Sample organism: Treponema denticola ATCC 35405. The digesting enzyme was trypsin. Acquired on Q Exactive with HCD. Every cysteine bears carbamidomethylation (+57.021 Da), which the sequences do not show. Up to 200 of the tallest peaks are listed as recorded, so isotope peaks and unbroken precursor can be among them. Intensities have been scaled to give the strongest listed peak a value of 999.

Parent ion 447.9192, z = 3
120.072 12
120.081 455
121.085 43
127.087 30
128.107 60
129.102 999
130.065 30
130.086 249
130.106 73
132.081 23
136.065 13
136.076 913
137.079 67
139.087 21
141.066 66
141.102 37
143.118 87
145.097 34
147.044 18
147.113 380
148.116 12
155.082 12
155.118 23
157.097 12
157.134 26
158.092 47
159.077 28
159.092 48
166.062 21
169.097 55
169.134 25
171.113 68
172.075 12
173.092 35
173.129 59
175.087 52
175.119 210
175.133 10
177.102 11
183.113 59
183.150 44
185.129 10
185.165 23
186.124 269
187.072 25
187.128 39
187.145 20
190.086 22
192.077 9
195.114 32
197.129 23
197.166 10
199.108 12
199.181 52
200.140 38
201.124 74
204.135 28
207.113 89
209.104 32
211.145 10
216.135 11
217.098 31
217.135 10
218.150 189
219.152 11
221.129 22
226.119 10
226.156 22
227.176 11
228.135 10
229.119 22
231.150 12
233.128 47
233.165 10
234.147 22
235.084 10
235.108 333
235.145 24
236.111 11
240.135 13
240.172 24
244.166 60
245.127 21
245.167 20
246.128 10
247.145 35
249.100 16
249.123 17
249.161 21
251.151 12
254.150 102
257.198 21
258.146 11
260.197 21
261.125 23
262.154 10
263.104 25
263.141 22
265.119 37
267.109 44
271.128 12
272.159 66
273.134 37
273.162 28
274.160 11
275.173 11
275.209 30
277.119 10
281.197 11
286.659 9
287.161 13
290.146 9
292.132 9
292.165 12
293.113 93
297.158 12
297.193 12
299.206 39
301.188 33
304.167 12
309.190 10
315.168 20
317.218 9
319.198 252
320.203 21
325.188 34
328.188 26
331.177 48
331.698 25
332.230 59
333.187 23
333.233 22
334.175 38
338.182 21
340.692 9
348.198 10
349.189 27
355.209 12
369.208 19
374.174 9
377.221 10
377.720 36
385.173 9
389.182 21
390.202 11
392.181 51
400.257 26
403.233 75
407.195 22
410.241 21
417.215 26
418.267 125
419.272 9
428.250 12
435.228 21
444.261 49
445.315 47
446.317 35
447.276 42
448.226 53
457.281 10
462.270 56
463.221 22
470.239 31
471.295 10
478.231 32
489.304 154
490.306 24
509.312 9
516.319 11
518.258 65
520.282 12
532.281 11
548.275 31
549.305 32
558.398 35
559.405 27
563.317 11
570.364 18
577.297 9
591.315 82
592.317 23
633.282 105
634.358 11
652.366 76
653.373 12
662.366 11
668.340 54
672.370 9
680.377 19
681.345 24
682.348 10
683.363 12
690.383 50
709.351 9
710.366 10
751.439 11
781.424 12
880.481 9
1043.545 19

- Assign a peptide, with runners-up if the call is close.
  LGKYEVYAVTAK
Posterior probability: 99%
Alternative assignments: nothing close

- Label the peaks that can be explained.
    129.102 y1-H2O
  136.076 imm(Y)
  147.113 y1
  319.198 y3
  130.086 y1-NH3
  218.150 y2
  489.304 y5
  418.267 y4
  254.150 internal AVT-H2O
  143.118 a2
  591.315 b5
  652.366 y6
  201.124 y2-NH3
  130.106 y1-H2O M+1
  171.113 b2
  137.079 imm(Y) M+1
  272.159 internal AVT
  462.270 b4
  392.181 internal YEV
  690.383 b6
  444.261 b4-H2O
  299.206 b3
  200.140 y2-H2O
  334.175 internal VYA
  141.102 b3-H2O^2
  301.188 y3-H2O
  478.231 internal GKYE
  273.162 internal AVT M+1
  349.189 internal GKY
  400.257 y4-H2O
  490.306 y5 M+1
  592.317 b5 M+1
  463.221 internal EVYA
  320.203 y3 M+1
  1043.545 y9
  148.116 y1 M+1
  653.373 y6 M+1
  281.197 b3-H2O
  219.152 y2 M+1
  563.317 a5
  634.358 y6-H2O
  751.439 y7
  471.295 y5-H2O
  672.370 b6-H2O
  374.174 internal YEV-H2O
  880.481 y8
  419.272 y4 M+1

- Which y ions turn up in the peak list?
  y1, y2, y3, y4, y5, y6, y7, y8 and y9.

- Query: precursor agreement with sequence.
  The m/z calculates to 447.9186, so the error is +1.3 ppm.

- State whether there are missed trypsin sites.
  Missed cleavage count: 1; located after K3.